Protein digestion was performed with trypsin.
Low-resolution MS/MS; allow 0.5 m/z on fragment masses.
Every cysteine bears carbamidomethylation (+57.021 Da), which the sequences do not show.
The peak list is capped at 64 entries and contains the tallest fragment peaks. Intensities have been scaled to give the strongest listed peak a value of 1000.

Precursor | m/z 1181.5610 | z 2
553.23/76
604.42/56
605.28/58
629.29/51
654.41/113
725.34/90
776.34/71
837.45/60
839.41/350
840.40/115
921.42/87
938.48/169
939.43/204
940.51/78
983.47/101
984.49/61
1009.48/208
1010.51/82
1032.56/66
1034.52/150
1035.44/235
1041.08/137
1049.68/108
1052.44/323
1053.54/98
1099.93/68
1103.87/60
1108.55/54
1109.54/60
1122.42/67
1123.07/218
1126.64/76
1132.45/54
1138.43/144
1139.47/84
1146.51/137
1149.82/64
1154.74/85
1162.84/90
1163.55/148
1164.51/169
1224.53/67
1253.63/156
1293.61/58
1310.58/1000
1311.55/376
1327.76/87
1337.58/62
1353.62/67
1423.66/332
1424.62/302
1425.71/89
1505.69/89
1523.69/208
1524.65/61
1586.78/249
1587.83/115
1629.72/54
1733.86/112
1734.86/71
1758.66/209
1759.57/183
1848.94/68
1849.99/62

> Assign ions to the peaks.
y13 1310.58
y13 M+1 1311.55
y8 839.41
y14 1423.66
b9 1052.44
y15 1586.78
b9-NH3 1035.44
y10 1009.48
b14 1523.69
b8 939.43
y9 938.48
y12 1253.63
b9-H2O 1034.52
y11 1138.43
y8 M+1 840.40
y15 M+1 1587.83
y6 654.41
y16 1733.86
b9 M+1 1053.54
y7 725.34
b14-H2O 1505.69
b8-H2O or y9-NH3 921.42
y11 M+1 1139.47
y10 M+1 1010.51
b8 M+1 940.51
y5 553.23
b7 776.34
y16 M+1 1734.86
b11 1224.53
b12 1353.62
b14 M+1 1524.65
b10 1109.54
y13-NH3 1293.61
b6 629.29

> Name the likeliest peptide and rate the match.
GVEDLDFYIGDEAVNATGYSVK 99%

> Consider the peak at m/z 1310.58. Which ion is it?
Peak m/z 1310.58 -> y13: the last 13 residues (GDEAVNATGYSVK), charge 1+.

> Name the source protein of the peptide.
Actin-related protein 3 (CGI_10019489, K1QLZ1), residues 59 to 80; it is shared, with other genes numbering 2.